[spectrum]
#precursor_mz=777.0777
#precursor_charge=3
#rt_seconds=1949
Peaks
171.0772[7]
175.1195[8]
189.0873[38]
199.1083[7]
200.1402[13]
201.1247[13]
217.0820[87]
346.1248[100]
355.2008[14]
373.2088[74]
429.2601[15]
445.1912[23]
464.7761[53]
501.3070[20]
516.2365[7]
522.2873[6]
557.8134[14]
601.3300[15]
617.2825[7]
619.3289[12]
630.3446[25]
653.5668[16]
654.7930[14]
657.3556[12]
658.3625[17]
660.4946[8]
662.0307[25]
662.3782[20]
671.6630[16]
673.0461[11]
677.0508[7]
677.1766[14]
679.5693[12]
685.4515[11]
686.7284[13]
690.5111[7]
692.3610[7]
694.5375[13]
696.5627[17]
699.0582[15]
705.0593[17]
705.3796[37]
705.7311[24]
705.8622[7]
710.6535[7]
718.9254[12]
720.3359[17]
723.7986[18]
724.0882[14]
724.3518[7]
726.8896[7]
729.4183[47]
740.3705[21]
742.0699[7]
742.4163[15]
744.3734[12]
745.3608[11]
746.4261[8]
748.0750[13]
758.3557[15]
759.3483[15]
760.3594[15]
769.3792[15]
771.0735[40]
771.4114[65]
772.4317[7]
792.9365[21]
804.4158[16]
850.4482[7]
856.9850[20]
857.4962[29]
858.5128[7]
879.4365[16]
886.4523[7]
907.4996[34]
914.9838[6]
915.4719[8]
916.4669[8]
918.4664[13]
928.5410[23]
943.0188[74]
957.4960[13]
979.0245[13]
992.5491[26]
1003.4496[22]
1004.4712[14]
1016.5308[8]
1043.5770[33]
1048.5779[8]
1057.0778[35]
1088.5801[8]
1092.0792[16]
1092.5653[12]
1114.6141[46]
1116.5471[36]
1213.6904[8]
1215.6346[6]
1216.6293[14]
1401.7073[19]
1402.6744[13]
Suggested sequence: SEEVATKEELVADAKVEKPEK
Chance of being right: 0.99
Precursor mass error: +2.2 ppm
Intensity explained: 58%
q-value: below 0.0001
From protein: Neurofilament medium polypeptide (NEFM, P07197)
Taxon: Homo sapiens
Precursor neutral mass: 2328.211 Da
Stretches of unproven order: S1-E2, P19-E20
Labelled peaks:
y3	373.21
y4	501.31
y5	630.34
y6	729.42
y7	857.50
y7^2	429.26
y8	928.54
y8^2	464.78
y9	1043.58
y9^2	522.29
y10	1114.61
y10^2	557.81
y11	1213.69
y14^2	792.94
y15^2	856.99
y16^2	907.50
y17^2	943.02
y18^2	992.55
y19^2	1057.08
b2	217.08
b3	346.12
b4	445.19
b5	516.24
b6	617.28
b7	745.36
b9	1003.45
b10	1116.55
b16^2	850.45
b18^2	979.02
b20^2	1092.08
y3-H2O	355.20
y19-NH3^2	1048.58
a2	189.09
prec-H2O^3	771.07
prec-NH3^3	771.41
internal AK	200.14

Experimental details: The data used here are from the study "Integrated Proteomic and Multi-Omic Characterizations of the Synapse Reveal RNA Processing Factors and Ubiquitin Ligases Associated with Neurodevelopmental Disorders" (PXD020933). The study covers Homo sapiens and Mus musculus. Digested with trypsin. Instrument = Q Exactive; fragmentation = HCD.